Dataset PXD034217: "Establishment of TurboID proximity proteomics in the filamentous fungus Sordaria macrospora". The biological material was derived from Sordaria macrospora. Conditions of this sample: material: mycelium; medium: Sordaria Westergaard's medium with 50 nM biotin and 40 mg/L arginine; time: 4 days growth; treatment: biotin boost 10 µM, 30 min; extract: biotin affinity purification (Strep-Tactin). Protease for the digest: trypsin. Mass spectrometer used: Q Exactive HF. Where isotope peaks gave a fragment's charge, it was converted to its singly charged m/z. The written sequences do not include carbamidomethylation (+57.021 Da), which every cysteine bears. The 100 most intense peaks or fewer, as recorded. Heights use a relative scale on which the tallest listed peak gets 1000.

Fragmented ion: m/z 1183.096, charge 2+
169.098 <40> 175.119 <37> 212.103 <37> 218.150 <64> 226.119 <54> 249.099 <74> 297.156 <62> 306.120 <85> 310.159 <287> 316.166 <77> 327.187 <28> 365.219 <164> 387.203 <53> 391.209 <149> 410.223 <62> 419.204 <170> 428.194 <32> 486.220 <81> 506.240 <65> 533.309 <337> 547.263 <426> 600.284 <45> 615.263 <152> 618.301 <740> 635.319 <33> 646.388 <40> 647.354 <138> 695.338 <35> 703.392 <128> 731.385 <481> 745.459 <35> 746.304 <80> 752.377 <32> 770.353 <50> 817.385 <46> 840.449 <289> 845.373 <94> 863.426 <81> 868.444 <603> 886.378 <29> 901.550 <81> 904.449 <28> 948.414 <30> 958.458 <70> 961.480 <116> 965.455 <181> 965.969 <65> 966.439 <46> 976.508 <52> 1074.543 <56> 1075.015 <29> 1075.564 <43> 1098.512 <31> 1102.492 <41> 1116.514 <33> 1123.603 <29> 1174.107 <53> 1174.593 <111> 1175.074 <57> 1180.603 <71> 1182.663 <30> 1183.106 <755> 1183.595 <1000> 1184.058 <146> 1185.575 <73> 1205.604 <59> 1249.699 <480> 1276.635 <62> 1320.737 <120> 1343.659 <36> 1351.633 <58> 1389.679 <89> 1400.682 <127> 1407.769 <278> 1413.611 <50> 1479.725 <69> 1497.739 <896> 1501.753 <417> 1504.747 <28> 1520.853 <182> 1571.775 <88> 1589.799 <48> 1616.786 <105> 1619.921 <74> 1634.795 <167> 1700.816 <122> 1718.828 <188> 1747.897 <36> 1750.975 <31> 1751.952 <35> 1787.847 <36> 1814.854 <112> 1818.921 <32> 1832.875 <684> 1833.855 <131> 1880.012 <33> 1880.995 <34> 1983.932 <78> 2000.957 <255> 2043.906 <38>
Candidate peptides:
#1 (-17.03)-QHGIQALHPGYGFLSENPAFAK, 90%
Mods: cyclisation to pyroglutamate on the N-terminus
Elemental formula: C110H157N29O30
Theoretical neutral mass: 2364.1651 Da
Share of listed intensity explained: 54%
Backbone bonds with an ion: 17 of 21
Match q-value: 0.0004
Measured neutral mass: 2364.177 Da
Marked peaks: int(PA) (169.098); int(NP) (212.103); y2 (218.150); b2 (249.099); b3 (306.120); int(PAF) (316.166); y3 (365.219); int(PAFA) (387.203); a4 (391.209); b4 (419.204); y5 (533.309); b5 (547.263); b6-H2O (600.284); b6 (618.301); int(PGYGFL) (635.319); y6 (647.354); b13++ (695.338); a7 (703.392); b7 (731.385); a8 (840.449); y8 (863.426); b8 (868.444); y9 (976.508); y11 (1180.603); b11 (1185.575); y12 (1343.659); b13 (1389.679); y13 (1400.682); y14-H2O (1479.725); y14 (1497.739); b15-H2O (1571.775); b15 (1589.799); y15-H2O (1616.786); y15 (1634.795); b16-H2O (1700.816); b16 (1718.828); y16 (1747.897); b17-H2O (1814.854); y17 (1818.921); b17 (1832.875); b19-NH3 (1983.932); b19 (2000.957)